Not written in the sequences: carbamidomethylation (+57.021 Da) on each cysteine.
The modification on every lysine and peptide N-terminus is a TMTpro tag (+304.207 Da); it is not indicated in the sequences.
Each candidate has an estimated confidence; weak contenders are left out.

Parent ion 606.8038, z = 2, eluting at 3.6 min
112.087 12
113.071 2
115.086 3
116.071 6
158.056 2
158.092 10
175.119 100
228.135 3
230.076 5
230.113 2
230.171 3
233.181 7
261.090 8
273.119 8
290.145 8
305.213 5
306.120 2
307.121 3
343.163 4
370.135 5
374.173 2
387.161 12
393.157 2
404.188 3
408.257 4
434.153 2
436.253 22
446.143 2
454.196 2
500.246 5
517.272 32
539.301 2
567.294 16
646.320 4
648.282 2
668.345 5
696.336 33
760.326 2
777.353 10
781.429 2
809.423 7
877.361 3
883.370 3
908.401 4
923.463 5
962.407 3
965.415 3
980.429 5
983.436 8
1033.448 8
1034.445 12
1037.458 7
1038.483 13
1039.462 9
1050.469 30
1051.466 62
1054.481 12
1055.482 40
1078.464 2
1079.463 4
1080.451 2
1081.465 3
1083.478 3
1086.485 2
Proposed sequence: MMELNDR (prob. 0.99)
Chemical formula: C43[13C]7H86N12[15N]2O16S2 | Error: -2.7 ppm | Backbone bonds with an ion: 6 of 6 | Protein match: Glial fibrillary acidic protein (GFAP, P14136) | Observed mass: 1211.593 Da | Specificity: one end was not made by the enzyme | Stretches of unproven order: none
Assigned peaks:
ion	m/z
R-NH3 immonium	112.087
y(1)-NH3	158.092
y(1)	175.119
LN internal	228.135
ND internal	230.076
ME internal	261.090
y(2)-NH3	273.119
y(2)	290.145
whole tag	305.213
MEL internal	374.173
y(3)-NH3	387.161
y(3)	404.188
a(1)	408.257
b(1)	436.253
y(4)-NH3	500.246
y(4)	517.272
a(2)	539.301
b(2)	567.294
a(3)	668.345
b(3)	696.336
y(6)-NH3	760.326
y(6)	777.353
a(4)	781.429
b(4)	809.423
b(5)	923.463
b(6)	1038.483

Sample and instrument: Organism of origin: Homo sapiens. Enzyme: trypsin. The peptide ions were fragmented by HCD; the mass spectrometer was Orbitrap Astral.